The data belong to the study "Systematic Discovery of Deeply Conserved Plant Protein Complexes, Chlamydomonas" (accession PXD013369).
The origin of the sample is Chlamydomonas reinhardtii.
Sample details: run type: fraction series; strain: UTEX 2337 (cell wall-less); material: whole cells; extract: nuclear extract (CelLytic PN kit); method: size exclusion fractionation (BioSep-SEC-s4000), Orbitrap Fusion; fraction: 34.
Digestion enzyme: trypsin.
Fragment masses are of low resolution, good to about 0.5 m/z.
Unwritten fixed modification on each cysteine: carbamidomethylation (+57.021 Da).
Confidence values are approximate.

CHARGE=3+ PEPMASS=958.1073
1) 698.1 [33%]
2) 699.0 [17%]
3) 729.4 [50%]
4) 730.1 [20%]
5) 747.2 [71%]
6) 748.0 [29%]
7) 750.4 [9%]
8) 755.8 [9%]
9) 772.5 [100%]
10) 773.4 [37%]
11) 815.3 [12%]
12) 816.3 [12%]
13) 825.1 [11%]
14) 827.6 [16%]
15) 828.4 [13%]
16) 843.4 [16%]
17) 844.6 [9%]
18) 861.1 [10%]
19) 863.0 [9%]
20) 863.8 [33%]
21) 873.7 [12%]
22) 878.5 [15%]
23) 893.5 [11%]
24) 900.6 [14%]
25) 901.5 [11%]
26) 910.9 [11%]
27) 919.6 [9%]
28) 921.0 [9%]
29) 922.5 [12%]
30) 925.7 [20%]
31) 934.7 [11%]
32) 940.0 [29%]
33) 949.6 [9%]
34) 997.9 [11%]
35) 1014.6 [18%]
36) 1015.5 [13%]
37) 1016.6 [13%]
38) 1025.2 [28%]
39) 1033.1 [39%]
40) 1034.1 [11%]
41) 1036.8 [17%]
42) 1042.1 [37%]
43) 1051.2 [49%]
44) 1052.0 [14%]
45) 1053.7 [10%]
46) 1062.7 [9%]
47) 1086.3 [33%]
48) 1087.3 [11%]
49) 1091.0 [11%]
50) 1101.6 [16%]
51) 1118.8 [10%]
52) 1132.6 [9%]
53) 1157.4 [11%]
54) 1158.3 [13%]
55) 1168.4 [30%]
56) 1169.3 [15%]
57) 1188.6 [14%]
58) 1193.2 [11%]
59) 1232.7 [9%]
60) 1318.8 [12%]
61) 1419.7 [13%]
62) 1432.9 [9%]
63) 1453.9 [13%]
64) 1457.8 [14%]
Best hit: LSHWLLGAASTCGVGSSSSGGGAPGEQDAR (prob. 0.90)
Mods: only the fixed ones | Chemical formula: C118H186N38O44S | Calculated mass: 2871.3206 Da | Matched intensity: 31% | Cleavages seen: 10 of 29 | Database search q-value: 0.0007 | Source protein: Tryptophan synthase beta chain-like PALP domain-containing protein (CHLRE_01g031850v5, A0A2K3E6T7) | Position in protein: 225-254 | Measured neutral mass: 2871.300 Da
Fragment assignments: y7 = 772.5; b23++ = 1051.2; b23-H2O++ = 1042.1; y7 M+1 = 773.4; y11 = 1014.6; y12 = 1101.6; y8 = 843.4; b8 = 878.5; y13 = 1188.6; y9 = 900.6; y11 M+1 = 1015.5; y16 = 1419.7; y25++ = 1118.8; b6 = 750.4; b9 or b20-H2O++ = 949.6